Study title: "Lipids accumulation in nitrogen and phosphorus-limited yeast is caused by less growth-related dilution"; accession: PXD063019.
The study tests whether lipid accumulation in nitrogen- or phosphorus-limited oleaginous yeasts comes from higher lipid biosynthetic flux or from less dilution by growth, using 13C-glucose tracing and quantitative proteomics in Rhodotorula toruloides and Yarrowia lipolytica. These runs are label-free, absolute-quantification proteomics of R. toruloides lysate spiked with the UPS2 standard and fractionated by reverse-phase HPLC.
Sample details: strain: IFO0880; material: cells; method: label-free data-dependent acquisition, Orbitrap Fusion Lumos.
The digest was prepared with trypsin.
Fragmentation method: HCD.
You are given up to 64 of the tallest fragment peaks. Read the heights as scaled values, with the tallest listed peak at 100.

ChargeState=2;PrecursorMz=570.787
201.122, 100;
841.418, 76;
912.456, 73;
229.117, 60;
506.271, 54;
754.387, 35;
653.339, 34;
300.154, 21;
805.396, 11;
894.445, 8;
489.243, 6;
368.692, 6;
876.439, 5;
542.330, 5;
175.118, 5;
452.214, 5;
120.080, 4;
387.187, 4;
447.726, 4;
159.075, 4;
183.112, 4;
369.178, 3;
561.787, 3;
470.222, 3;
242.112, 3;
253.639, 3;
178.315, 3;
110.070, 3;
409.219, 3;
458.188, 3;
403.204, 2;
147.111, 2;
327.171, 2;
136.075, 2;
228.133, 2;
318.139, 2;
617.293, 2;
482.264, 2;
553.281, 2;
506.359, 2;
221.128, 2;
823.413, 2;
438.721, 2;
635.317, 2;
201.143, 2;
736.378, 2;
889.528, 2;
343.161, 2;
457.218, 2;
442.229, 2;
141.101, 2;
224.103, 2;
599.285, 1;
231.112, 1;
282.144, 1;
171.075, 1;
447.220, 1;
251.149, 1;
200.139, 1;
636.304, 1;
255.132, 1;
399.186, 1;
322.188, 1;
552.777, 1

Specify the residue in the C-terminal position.
Arginine, written R.

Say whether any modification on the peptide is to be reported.
None to report.

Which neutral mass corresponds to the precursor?
In daltons, 1139.559, from (m/z − 1.00728) × 2.

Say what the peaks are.
120.080 (immonium F), 159.075 (AS internal), 175.118 (y1), 201.122 (a2), 229.117 (b2), 282.144 (b3-H2O), 300.154 (b3), 322.188 (y2), 327.171 (y5(2+)), 368.692 (y6-H2O(2+)), 369.178 (b4-H2O), 387.187 (b4), 409.219 (y3), 447.726 (y8-H2O(2+)), 470.222 (b5-H2O), 489.243 (y4-NH3), 506.271 (y4), 561.787 (prec-H2O(2+)), 617.293 (b6-H2O), 653.339 (y5), 736.378 (y6-H2O), 754.387 (y6), 823.413 (y7-H2O), 841.418 (y7), 894.445 (y8-H2O), 912.456 (y8)

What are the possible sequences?
DLASTFPSFR (prob. 99%)

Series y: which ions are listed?
y1, y2, y3, y4, y5, y6, y7 and y8.

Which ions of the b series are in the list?
b2, b3 and b4.